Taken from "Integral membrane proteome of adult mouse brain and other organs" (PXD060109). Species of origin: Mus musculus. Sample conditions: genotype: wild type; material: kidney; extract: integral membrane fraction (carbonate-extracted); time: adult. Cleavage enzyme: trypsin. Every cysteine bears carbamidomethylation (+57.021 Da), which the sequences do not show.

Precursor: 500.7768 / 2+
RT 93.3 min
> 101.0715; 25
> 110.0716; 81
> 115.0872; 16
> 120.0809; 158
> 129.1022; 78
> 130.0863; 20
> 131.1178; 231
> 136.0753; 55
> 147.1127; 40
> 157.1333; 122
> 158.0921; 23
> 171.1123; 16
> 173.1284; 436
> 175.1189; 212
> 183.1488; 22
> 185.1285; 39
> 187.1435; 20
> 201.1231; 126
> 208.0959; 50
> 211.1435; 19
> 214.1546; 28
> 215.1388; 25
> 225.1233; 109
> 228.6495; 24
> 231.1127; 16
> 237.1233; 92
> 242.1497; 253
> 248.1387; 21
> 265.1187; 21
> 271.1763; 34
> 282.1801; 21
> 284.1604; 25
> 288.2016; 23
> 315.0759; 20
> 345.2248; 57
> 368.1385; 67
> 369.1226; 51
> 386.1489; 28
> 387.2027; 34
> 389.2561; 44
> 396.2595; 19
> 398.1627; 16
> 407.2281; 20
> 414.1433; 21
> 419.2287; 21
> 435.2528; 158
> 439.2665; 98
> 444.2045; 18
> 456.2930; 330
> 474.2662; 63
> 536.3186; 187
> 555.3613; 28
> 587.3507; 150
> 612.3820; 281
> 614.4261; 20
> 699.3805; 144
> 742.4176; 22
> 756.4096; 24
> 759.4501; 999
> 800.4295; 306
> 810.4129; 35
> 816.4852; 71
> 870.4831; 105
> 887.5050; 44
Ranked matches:
1) SLTYFTIR - 0.99
PTMs: none
Calculated mass: 999.5389 Da
Mass error: +0.1 ppm
Cleavages seen: 5 of 7
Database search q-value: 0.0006
Protein's organism: Mus musculus
Observed mass: 999.539 Da
Order taken from the database: S1-L2, F5-T6
Fragment matches:
> 101.0715; 25 (?)
> 110.0716; 81 (?)
> 115.0872; 16 (?)
> 120.0809; 158 (imm(F))
> 129.1022; 78 (?)
> 130.0863; 20 (?)
> 131.1178; 231 (?)
> 136.0753; 55 (imm(Y))
> 147.1127; 40 (?)
> 157.1333; 122 (?)
> 158.0921; 23 (y1-NH3)
> 171.1123; 16 (?)
> 173.1284; 436 (a2)
> 175.1189; 212 (y1)
> 183.1488; 22 (?)
> 185.1285; 39 (?)
> 187.1435; 20 (?)
> 201.1231; 126 (b2)
> 208.0959; 50 (?)
> 211.1435; 19 (?)
> 214.1546; 28 (?)
> 215.1388; 25 (?)
> 225.1233; 109 (?)
> 228.6495; 24 (?)
> 231.1127; 16 (?)
> 237.1233; 92 (?)
> 242.1497; 253 (?)
> 248.1387; 21 (?)
> 265.1187; 21 (?)
> 271.1763; 34 (y2-NH3)
> 282.1801; 21 (?)
> 284.1604; 25 (b3-H2O)
> 288.2016; 23 (y2)
> 315.0759; 20 (?)
> 345.2248; 57 (?)
> 368.1385; 67 (?)
> 369.1226; 51 (?)
> 386.1489; 28 (?)
> 387.2027; 34 (?)
> 389.2561; 44 (?)
> 396.2595; 19 (?)
> 398.1627; 16 (?)
> 407.2281; 20 (?)
> 414.1433; 21 (?)
> 419.2287; 21 (?)
> 435.2528; 158 (?)
> 439.2665; 98 (?)
> 444.2045; 18 (?)
> 456.2930; 330 (?)
> 474.2662; 63 (?)
> 536.3186; 187 (y4)
> 555.3613; 28 (?)
> 587.3507; 150 (?)
> 612.3820; 281 (?)
> 614.4261; 20 (?)
> 699.3805; 144 (y5)
> 742.4176; 22 (?)
> 756.4096; 24 (?)
> 759.4501; 999 (?)
> 800.4295; 306 (y6)
> 810.4129; 35 (?)
> 816.4852; 71 (?)
> 870.4831; 105 (?)
> 887.5050; 44 (?)
Looks chimeric with: IQFGVPLAR (2+), giving b2 242.1497, y4 456.2930, y5 555.3613, y6 612.3820, y7 759.4501, y8 887.5050